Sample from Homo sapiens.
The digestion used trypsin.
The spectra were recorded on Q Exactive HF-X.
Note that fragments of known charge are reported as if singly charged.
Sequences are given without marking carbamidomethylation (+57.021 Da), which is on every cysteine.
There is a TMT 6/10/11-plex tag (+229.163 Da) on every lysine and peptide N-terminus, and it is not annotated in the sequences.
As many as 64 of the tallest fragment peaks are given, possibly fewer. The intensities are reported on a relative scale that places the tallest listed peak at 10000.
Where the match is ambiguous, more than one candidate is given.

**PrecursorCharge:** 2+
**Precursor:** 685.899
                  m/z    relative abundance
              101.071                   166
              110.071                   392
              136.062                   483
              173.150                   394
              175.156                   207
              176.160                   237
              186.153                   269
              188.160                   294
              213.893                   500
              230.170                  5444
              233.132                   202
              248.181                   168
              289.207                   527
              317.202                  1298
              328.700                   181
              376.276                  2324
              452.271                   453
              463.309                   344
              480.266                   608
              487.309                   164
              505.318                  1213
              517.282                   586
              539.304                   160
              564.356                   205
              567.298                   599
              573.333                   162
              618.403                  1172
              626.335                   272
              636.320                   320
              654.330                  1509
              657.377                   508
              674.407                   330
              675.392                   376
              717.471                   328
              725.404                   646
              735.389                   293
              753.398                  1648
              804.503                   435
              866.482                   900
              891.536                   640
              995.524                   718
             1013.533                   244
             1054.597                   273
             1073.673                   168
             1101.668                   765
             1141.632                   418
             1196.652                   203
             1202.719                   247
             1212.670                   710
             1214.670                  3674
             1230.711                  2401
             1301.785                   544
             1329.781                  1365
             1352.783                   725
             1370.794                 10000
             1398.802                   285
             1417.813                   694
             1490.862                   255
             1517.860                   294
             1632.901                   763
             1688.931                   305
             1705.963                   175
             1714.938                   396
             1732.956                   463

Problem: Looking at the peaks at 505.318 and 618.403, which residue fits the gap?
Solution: The residue mass of leucine or isoleucine (L/I) is 113.084, which matches the gap of 113.085.

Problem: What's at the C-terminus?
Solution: K, that is, lysine.

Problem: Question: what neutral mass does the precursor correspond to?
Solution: 1369.783 Da, found by subtracting 1.00728 from the m/z and multiplying the difference by 2.

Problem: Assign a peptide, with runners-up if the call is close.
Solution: SYSSVIEK, 99%

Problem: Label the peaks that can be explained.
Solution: y1 376.276, y2 505.318, y3 618.403, y4 717.471, y5 804.503, y6 891.536, y7 1054.597, b1 317.202, b2 480.266, b3 567.298, b4 654.330, b5 753.398, b6 866.482, b7 995.524, y2-H2O 487.309, b4-H2O 636.320, b5-H2O 735.389, a1 289.207, a2 452.271, a3 539.304, a4 626.335, a5 725.404, precursor 1370.794, intact tag 230.170

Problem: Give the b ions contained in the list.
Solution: b1, b2, b3, b4, b5, b6 and b7.

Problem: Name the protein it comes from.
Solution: Protein DOP1B (DOP1B, Q9Y3R5), residues 16 to 23.